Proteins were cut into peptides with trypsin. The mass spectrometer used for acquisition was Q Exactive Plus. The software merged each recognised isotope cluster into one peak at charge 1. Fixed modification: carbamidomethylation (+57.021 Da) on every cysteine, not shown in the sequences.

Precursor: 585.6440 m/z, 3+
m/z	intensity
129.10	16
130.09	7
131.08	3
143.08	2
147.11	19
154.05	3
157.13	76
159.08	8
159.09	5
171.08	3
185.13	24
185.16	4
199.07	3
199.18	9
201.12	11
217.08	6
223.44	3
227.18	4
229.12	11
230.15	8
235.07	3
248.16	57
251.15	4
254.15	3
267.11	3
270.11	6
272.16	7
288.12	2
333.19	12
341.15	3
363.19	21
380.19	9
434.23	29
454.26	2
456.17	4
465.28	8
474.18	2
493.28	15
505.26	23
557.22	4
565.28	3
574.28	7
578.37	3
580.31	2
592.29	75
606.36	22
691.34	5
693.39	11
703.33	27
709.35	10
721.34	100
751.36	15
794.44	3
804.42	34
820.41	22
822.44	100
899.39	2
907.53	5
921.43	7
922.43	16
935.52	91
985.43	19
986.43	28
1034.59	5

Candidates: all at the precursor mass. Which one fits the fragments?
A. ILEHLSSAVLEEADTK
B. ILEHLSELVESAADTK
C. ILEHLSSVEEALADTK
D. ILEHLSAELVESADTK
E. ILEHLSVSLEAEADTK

Answer: B
For the b and y ions, the match counts are 8 for A, 15 for B, 8 for C, 8 for D and 8 for E.

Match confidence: 99%
Marked peaks: 129.10 = y1-H2O; 130.09 = y1-NH3; 131.08 = internal SA-CO; 143.08 = internal AA; 147.11 = y1; 159.08 = internal SA; 199.07 = internal SE-H2O; 199.18 = a2; 201.12 = internal LS; 217.08 = internal SE; 227.18 = b2; 229.12 = internal VE; 230.15 = y2-H2O; 248.16 = y2; 251.15 = internal HL; 267.11 = internal EH; 270.11 = internal ESA-H2O; 288.12 = internal ESA; 363.19 = y3; 380.19 = internal LEH; 434.23 = y4; 465.28 = a4; 493.28 = b4; 505.26 = y5; 574.28 = y6-H2O; 578.37 = a5; 592.29 = y6; 606.36 = b5; 693.39 = b6; 703.33 = y7-H2O; 721.34 = y7; 794.44 = a7; 804.42 = b7-H2O; 820.41 = y8; 822.44 = b7; 907.53 = a8; 935.52 = b8; 1034.59 = b9